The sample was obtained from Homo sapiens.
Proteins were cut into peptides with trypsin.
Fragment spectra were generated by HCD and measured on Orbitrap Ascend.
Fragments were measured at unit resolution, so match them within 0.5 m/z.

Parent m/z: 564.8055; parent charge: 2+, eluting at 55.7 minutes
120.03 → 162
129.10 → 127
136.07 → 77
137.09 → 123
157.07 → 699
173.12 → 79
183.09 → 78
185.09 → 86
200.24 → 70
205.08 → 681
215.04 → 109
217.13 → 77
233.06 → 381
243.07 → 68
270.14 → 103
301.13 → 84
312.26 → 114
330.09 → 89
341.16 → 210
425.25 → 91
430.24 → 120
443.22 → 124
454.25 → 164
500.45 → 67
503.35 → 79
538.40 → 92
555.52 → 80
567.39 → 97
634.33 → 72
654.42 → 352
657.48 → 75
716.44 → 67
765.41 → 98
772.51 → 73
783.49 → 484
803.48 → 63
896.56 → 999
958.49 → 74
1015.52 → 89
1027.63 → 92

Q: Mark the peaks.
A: 270.14 is y2 +DK(+8), 341.16 is y3 +A, 454.25 is y4 +I, 567.39 is y5 +L, 654.42 is y6 +S, 783.49 is y7 +E, 896.56 is y8 +L, 1027.63 is y9 +M, 233.06 is b2 +TM, 137.09 is y1-18, 765.41 is y7-18, 215.04 is b2-18, 657.48 is b6-18, 205.08 is a2

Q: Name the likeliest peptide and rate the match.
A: TMLESLIADK(+8) - high, 99%

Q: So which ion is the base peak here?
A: Ion y8 is the peak at m/z 896.56: the last 8 residues (LESLIADK), charge 1+.

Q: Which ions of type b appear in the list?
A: b2.